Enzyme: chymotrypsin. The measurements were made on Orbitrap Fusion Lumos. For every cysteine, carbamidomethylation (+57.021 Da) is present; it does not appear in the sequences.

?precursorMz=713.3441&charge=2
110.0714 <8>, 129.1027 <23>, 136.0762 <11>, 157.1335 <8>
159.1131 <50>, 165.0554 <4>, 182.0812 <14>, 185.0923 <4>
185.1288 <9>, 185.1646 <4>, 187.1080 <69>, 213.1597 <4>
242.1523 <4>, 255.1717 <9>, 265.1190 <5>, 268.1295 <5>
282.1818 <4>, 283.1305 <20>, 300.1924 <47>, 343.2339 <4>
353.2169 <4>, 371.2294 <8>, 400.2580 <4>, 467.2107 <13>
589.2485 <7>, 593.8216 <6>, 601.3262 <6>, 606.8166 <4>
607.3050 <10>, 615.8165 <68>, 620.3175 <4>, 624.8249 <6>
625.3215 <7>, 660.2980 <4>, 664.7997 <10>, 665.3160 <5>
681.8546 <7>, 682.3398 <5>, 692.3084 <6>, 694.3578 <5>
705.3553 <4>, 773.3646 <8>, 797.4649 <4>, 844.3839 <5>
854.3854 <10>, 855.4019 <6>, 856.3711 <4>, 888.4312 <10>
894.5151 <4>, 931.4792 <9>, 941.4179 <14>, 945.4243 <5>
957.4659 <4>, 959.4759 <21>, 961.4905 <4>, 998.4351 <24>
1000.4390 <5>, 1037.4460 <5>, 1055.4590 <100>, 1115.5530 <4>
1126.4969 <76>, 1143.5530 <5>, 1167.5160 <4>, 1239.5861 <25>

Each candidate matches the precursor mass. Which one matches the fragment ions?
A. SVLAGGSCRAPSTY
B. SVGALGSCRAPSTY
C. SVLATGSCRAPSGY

A fits best.

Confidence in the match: 0.99
Fragment annotation:
immonium Y	136.0762
LA-CO internal	157.1335
a2	159.1131
y1	182.0812
PS internal	185.0923
LA internal	185.1288
VL-CO internal	185.1646
b2	187.1080
VL internal	213.1597
LAG internal	242.1523
y2-H2O	265.1190
b3-H2O	282.1818
y2	283.1305
b3	300.1924
a4	343.2339
b4-H2O	353.2169
b4	371.2294
y4	467.2107
y6	694.3578
y7	854.3854
b9	888.4312
a10	931.4792
y8	941.4179
b10	959.4759
y9	998.4351
y10-H2O	1037.4460
y10	1055.4590
y11	1126.4969
b12	1143.5530
y12	1239.5861